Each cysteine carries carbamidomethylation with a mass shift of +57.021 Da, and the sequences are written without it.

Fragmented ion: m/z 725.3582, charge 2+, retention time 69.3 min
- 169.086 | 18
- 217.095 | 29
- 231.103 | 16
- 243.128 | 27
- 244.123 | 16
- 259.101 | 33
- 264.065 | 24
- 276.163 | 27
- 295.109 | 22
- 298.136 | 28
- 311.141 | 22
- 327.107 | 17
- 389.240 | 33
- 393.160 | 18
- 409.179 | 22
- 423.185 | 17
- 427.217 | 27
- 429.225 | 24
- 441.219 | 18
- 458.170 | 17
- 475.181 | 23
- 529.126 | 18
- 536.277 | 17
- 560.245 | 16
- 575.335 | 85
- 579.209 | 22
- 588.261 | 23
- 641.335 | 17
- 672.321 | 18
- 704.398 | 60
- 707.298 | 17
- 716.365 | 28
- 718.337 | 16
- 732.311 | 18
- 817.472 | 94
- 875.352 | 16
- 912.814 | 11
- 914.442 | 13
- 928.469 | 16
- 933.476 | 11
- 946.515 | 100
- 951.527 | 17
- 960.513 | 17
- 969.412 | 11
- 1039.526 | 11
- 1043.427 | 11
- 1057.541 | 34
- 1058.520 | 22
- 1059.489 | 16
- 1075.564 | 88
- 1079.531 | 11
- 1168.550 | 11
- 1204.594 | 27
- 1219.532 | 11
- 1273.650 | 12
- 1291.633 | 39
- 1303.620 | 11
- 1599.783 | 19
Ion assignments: 389.240 y3, 575.335 y5, 817.472 y7, 946.515 y8, 1075.564 y9, 1204.594 y10, 1291.633 y11, 875.352 b8, 1057.541 y9-H2O, 1058.520 y9-NH3
Plausible peptides:
* GTSEEELESVLEK	99%
Modifications: none
Elemental formula: C60H100N14O27
Monoisotopic mass: 1448.6882 Da
Precursor mass error: +9.4 ppm
Share of listed intensity explained: 37%
Cleavages seen: 7 of 12
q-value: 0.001
Order taken from the database: G1-T2, L7-E8, S9-V10, L11-K13

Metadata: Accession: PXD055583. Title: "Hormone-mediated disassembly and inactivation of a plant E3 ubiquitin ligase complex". Taxon: Arabidopsis thaliana. The digesting enzyme was trypsin. Measured on TripleTOF 5600.